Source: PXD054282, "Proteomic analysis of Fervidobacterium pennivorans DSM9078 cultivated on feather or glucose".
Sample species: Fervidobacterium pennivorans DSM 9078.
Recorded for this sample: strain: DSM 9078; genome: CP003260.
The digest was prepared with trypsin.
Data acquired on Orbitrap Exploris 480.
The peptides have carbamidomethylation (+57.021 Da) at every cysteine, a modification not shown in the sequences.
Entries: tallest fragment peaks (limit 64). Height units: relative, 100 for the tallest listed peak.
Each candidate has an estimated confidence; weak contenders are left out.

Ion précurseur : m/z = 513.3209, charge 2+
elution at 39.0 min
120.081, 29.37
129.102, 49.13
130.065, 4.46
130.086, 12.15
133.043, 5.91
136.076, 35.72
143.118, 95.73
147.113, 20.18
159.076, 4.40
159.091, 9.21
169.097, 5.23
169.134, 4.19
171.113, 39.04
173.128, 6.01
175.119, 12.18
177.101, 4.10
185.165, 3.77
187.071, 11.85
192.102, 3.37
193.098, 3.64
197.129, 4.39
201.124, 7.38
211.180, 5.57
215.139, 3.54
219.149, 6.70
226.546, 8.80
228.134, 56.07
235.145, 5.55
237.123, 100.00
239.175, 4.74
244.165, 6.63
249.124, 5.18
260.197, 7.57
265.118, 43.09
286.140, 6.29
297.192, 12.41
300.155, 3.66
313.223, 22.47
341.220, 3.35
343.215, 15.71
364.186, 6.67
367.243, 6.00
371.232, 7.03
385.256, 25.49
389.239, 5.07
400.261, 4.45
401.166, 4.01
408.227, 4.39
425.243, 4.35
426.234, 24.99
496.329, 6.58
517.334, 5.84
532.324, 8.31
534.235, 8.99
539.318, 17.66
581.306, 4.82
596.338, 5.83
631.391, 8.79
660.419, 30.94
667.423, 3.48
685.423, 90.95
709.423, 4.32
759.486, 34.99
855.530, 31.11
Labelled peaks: 129.102 (y1-H2O); 130.086 (y1-NH3); 143.118 (a2); 147.113 (y1); 171.113 (b2); 228.134 (b3); 260.197 (y2); 297.192 (int(PAK)); 313.223 (a4); 341.220 (b4); 343.215 (y6 2+); 371.232 (y3-H2O); 389.239 (y3); 426.234 (int(PAKE)); 517.334 (y4); 539.318 (int(PAKEI)); 685.423 (y6); 855.530 (y8)
Assignment: AVGIPAKEIK
Estimated probability: 99%
Other possibilities: n/a
Formula: C47H84N12O13
Calculated monoisotopic mass: 1024.6281 Da
Error: -0.8 ppm
Peptide ends: one end was not made by the enzyme